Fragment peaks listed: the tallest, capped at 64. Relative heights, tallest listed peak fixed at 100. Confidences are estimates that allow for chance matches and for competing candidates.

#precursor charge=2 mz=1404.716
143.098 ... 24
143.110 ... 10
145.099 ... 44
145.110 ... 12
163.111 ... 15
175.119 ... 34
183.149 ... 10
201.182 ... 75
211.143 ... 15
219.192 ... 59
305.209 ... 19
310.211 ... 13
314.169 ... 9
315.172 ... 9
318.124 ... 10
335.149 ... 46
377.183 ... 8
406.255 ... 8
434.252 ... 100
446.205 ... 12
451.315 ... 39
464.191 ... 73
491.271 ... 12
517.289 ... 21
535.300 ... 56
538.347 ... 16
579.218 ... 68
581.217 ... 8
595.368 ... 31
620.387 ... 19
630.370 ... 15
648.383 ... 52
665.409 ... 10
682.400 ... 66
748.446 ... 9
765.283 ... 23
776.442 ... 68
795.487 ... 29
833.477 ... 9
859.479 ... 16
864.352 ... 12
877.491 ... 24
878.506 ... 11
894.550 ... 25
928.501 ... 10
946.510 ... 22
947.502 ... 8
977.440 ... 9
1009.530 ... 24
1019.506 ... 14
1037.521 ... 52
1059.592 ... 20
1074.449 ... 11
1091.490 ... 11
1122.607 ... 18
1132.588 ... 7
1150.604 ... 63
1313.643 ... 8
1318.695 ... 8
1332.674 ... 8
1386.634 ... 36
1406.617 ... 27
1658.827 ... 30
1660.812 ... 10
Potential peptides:
  [+304.2054]-ETLQTC[+57.0215]LPAGTYC[+57.0215]DVISGSK[+304.2054] 99%
PTMs: an iTRAQ 8-plex tag on the N-terminus, carbamidomethylation on C6, carbamidomethylation on C13 and an iTRAQ 8-plex tag on K20; Elemental formula: C106[13C]14H198N30[15N]2O40S2; Calculated monoisotopic mass: 2807.4295 Da; Bonds covered: 15 of 19; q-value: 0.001; Measured neutral mass: 2807.417 Da; Residues whose order the peaks leave open: P8-A9, G10-T11, Y12-D14
Peak assignments:
451.315	y1+
538.347	y2+
595.368	y3+
682.400	y4+
795.487	y5+
894.550	y6+
1332.674	y9+
1658.827	y13+
434.252	b1+
535.300	b2+
648.383	b3+
776.442	b4+
877.491	b5+
1037.521	b6+
1150.604	b7+
1318.695	b9+
517.289	b2-H2O+
630.370	b3-H2O+
859.479	b5-H2O+
1019.506	b6-H2O+
1132.588	b7-H2O+
406.255	a1+
620.387	a3+
748.446	a4+
1009.530	a6+
1122.607	a7+
183.149	int LP-CO
211.143	int LP
305.209	tag ion

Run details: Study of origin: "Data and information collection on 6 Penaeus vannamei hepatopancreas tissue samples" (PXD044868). Organism(s): Penaeus vannamei. Experimental condition: material: hepatopancreas; treatment: white spot syndrome virus infection; time: 12 h post infection. Digestion enzyme: trypsin. The instrument used was Q Exactive HF.